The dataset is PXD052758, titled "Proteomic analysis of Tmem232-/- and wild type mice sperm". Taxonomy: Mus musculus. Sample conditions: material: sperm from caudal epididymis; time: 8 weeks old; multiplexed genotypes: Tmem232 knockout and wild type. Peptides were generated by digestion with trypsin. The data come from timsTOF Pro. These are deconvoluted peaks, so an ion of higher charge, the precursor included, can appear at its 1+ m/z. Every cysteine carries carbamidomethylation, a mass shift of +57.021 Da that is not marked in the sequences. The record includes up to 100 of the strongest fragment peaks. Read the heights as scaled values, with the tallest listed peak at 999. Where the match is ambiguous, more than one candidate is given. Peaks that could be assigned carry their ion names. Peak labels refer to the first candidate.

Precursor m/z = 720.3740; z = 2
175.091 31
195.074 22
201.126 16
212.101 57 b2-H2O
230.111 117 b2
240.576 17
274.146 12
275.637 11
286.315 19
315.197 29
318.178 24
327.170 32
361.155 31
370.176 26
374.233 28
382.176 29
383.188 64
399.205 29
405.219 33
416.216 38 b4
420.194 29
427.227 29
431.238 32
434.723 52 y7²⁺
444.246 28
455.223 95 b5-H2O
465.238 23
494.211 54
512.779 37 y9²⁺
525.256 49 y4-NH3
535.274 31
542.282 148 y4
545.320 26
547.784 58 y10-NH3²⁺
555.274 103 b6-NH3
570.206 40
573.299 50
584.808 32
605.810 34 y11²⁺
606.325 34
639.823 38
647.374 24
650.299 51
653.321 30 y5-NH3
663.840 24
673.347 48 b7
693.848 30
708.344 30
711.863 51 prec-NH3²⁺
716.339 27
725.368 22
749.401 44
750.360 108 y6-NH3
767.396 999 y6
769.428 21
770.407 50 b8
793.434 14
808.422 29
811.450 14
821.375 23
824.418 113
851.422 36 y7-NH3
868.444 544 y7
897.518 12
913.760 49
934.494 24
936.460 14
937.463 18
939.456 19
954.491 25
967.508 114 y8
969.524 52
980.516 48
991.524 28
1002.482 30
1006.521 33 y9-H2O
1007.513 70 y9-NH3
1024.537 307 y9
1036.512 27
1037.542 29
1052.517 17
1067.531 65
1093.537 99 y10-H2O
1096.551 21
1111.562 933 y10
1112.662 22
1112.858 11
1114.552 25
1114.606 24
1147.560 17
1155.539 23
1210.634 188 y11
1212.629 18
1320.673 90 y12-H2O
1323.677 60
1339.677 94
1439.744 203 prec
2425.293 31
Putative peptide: TQVSGVTPQHMVR (99%)
PTMs: none | Molecular formula: C60H102N20O19S | Calculated mass: 1438.7351 Da | Precursor mass error: -1.1 ppm | Backbone bonds with an ion: 8 of 12 | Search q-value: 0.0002 | Order not shown by the fragments: T1-Q2, H10-R13